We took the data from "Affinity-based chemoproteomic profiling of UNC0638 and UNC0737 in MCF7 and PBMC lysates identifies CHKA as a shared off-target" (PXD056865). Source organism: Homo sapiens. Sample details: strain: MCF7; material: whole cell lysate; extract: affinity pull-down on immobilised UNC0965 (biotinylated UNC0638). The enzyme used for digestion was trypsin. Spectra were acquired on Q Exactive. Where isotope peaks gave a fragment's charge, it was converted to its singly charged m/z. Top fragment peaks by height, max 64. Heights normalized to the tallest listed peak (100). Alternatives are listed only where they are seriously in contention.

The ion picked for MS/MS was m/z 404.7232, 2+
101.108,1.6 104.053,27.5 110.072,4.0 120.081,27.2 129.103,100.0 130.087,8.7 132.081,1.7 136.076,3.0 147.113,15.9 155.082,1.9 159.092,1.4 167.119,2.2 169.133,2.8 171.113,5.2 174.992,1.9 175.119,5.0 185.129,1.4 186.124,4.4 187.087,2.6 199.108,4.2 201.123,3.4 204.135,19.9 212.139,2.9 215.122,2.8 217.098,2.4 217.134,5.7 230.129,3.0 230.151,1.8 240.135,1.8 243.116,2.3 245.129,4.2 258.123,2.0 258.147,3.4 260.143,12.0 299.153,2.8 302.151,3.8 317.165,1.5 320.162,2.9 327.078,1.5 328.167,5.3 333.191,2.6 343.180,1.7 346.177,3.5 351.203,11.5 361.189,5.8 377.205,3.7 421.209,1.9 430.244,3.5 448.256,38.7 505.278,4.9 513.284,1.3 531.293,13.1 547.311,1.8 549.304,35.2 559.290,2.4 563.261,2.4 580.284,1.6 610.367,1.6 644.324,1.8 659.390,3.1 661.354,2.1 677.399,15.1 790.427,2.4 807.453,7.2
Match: MKTPFGK [confident, 99%]
PTMs: none
Monoisotopic mass: 807.4313 Da
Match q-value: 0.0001
Residues the ladder does not order: none
Peak identities: y(1) 147.113, y(2) 204.135, y(3) 351.203, y(4) 448.256, y(5) 549.304, y(6) 677.399, b(2) 260.143, b(3) 361.189, y(1)-H2O 129.103, y(1)-NH3 130.087, y(2)-H2O 186.124, y(3)-H2O 333.191, y(4)-H2O 430.244, y(5)-H2O 531.293, y(6)-H2O 659.390, b(2)-NH3 243.116, b(3)-H2O 343.180, b(6)-H2O 644.324, TP-CO internal 171.113, TP internal 199.108, KT-H2O internal 212.139, PF-CO internal 217.134, KT internal 230.151, PF internal 245.129, PFG internal 302.151, TPF-H2O internal 328.167, TPF internal 346.177, imm(K) 101.108, imm(M) 104.053, imm(F) 120.081